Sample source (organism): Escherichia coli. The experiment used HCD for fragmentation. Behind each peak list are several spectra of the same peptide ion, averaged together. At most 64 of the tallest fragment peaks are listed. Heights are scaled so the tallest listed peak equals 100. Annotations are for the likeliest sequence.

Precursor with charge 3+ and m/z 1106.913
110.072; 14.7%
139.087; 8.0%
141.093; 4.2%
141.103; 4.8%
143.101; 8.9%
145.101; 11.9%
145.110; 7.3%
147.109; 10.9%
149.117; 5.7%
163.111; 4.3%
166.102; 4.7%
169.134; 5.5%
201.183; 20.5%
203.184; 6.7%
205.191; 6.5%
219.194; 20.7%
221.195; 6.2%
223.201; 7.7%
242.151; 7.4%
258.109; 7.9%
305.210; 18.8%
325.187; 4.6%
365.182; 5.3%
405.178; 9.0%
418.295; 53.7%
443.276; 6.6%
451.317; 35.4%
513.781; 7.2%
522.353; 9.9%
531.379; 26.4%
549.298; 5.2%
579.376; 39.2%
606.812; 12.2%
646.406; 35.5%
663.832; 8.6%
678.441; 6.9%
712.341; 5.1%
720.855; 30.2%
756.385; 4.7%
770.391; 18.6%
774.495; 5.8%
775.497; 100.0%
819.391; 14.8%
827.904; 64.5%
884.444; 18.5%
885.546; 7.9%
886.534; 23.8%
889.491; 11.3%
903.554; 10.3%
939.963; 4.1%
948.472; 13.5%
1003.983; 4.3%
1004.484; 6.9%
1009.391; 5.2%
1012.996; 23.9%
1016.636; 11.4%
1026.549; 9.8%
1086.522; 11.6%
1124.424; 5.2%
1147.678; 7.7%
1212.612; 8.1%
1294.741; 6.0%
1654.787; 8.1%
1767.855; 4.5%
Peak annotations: y1 (451.317) | y2 (522.353) | y3 (579.376) | y4 (678.441) | y5 (775.497) | y6 (903.554) | y7 (1016.636) | y8 (1147.678) | y9 (1294.741) | b1 (418.295) | b2 (531.379) | b3 (646.406) | b6 (889.491) | b7 (1026.549) | b7++ (513.781) | b8++ (549.298) | b9 (1212.612) | b9++ (606.812) | b10++ (663.832) | b11++ (720.855) | b12++ (770.391) | b13 (1654.787) | b13++ (827.904) | b14++ (884.444) | b15++ (948.472) | b16++ (1012.996) | b17++ (1086.522) | y6-NH3 (886.534) | b11-NH3++ (712.341) | b13-NH3++ (819.391) | b15-NH3++ (939.963) | b16-H2O++ (1003.983) | b16-NH3++ (1004.484) | internal-IQ (242.151) | internal-QE (258.109) | internal-QPV (325.187) | internal-QEF (405.178) | imm. H (110.072) | intact tag (305.210)
Interpretation: [iTRAQ8plex]-IIN[Deamidated]GGEHADNNVDIQEFMIQPVGAK[iTRAQ8plex]
Estimated probability: 0.99
Mods: an iTRAQ 8-plex tag on the N-terminus, deamidation on N3 and an iTRAQ 8-plex tag on K25
Calculated mass: 3317.7176 Da
From protein: Enolase (eno, P0A6P9)